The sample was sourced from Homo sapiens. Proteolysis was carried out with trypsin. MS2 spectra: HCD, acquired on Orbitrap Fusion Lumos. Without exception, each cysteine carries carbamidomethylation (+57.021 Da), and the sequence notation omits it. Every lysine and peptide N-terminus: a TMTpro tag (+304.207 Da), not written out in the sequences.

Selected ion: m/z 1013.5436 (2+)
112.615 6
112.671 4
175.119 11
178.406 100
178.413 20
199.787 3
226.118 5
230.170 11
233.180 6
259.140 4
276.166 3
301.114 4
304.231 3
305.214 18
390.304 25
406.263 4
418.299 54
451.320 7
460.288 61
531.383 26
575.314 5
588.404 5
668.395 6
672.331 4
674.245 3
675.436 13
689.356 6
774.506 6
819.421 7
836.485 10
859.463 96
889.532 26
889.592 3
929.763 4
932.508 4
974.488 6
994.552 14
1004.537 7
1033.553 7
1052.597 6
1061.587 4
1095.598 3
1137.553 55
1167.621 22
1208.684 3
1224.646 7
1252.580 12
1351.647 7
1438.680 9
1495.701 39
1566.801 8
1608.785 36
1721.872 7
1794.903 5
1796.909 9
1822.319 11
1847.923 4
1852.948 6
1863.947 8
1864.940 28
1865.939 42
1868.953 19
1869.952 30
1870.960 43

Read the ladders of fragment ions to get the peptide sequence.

Precursor m/z 1013.5436 at 2+ works out to 2025.073 Da neutral mass.

y ladder, starting at 19.018 for water plus a proton, read from the C-terminus:
y1 175.119: +156.101 = R
y2 276.166: +101.047 = T
y4 460.288: +184.122 = a gap (could be A + L/I, in either order)
y5 575.314: +115.026 = D
y6 689.356: +114.042 = N
y8 859.463: +170.107 = a gap (could be A + V, or G + L/I, in either order)
y9 974.488: +115.025 = D
y10 1137.553: +163.065 = Y
y11 1252.580: +115.027 = D
y12 1351.647: +99.067 = V
y13 1438.680: +87.033 = S
y14 1495.701: +57.021 = G
y15 1608.785: +113.084 = L/I
Remainder from the last y ion to MH+: 417.29 = L/I with the terminal +304.21

b ions: N-terminus first, starting mass one proton (1.007):
b1 418.299: +417.292 = L/I with the terminal +304.21
b2 531.383: +113.084 = L/I
b3 588.404: +57.021 = G
b4 675.436: +87.032 = S
b5 774.506: +99.070 = V
b6 889.532: +115.026 = D
b7 1052.597: +163.065 = Y
b8 1167.621: +115.024 = D
b9 1224.646: +57.025 = G
b(n) 1566.801: +342.155 = an unresolved gap

b 1224.646 plus y 689.356 differs from the neutral mass plus two protons by 113.09 = L/I

What the steps support is LLGSVDYDGLND[184.122]TR; they leave the rest open. Any L could be I.

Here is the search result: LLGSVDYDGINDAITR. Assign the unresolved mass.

184.122 = AI (calculated 184.121)
Total: 2025.070 Da calculated, 2025.073 Da from the precursor.

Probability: 99%
Matched peaks: 175.119 y1 | 259.140 y2-NH3 | 276.166 y2 | 301.114 NDA internal | 305.214 intact tag | 390.304 a1 | 418.299 b1 | 460.288 y4 | 531.383 b2 | 575.314 y5 | 588.404 b3 | 672.331 y6-NH3 | 675.436 b4 | 689.356 y6 | 774.506 b5 | 859.463 y8 | 889.532 b6 | 974.488 y9 | 1004.537 p-H2O 2+ | 1052.597 b7 | 1137.553 y10 | 1167.621 b8 | 1224.646 b9 | 1252.580 y11 | 1351.647 y12 | 1438.680 y13 | 1495.701 y14 | 1566.801 b12 | 1608.785 y15